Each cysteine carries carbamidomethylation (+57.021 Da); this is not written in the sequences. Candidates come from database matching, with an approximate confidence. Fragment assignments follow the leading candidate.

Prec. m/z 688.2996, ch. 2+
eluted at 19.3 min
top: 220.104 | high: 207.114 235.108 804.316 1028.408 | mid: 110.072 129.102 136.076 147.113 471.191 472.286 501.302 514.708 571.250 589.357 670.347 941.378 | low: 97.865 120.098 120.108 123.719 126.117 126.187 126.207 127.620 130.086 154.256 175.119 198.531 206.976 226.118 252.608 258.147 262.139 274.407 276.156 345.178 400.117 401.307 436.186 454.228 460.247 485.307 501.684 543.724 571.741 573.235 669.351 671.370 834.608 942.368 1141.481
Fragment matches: 147.113: y1; 276.156: y2; 436.186: y3; 804.316: y6; 941.378: y7; 471.191: y7++; 1028.408: y8; 514.708: y8++; 1141.481: y9; 571.250: y9++; 235.108: b2; 129.102: y1-H2O; 130.086: y1-NH3; 258.147: y2-H2O; 207.114: a2; 110.072: immonium H; 136.076: immonium Y
Candidate: AYLSHCAHCEK (99%)
Elemental formula: C57H86N18O18S2
Calculated mass: 1374.5809 Da
Precursor mass error: +2.7 ppm
Bonds covered: 7 of 10
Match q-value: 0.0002
From protein: Thin, isoform C (tn, B7YZK8)
Observed mass: 1374.585 Da

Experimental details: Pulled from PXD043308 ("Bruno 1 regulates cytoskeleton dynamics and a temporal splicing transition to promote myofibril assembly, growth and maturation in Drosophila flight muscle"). The sample under study is from Drosophila melanogaster. Experimental condition: material: flight muscle. The proteins were cleaved with trypsin. The instrument in this experiment was Q Exactive HF; ions were fragmented by HCD.